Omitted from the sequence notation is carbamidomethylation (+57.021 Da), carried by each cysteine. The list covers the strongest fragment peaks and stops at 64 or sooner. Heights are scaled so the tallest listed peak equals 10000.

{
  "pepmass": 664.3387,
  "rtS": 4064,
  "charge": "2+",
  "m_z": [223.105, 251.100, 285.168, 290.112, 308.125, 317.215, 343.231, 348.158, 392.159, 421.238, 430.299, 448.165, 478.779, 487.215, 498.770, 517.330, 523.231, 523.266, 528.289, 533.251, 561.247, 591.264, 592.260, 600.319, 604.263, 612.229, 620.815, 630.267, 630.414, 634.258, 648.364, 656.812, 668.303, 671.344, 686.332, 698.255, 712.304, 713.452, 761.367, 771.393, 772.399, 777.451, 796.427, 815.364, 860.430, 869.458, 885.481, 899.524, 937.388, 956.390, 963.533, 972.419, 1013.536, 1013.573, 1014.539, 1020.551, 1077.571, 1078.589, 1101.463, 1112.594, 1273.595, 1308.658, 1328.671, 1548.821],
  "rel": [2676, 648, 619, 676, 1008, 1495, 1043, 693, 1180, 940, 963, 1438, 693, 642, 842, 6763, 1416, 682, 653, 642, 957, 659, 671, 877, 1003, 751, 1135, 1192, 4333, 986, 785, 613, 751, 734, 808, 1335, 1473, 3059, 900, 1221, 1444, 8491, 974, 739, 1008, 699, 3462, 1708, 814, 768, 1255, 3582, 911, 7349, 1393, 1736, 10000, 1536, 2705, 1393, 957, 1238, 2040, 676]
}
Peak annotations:
317.215,y3 +VAK
430.299,y4 +L
517.330,y5 +S
630.414,y6 +I
777.451,y7 +M(ox)
963.533,y8 +W
1020.551,y9 +G
1077.571,y10 +G
620.815,y11 2+ +Y
251.100,b2 +SY
308.125,b3 +G
698.255,b6 +GWM(ox)
713.452,y7-CH4SO
899.524,y8-CH4SO
1013.573,y10-CH4SO
290.112,b3-H2O
634.258,b6-CH4SO
223.105,a2
348.158,internal-M(ox)IS
448.165,internal-GGWM(ox)
Potential peptides:
- SYGGWM(ox)ISLVAK - 0.99
Theoretical neutral mass: 1326.6642 Da
Precursor mass error: -1.0 ppm
Backbone bonds with an ion: 9 of 11
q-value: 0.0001
Measured neutral mass: 1326.663 Da
Stretches of unproven order: V10-K12
Probably co-isolated: ITVQLENWPVK [z=2] - y3 343.231, y7 885.481, y8 1013.536, y9 1112.594

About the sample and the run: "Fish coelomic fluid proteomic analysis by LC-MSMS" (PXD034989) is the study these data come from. Enzyme: trypsin. Acquisition was done on timsTOF Pro.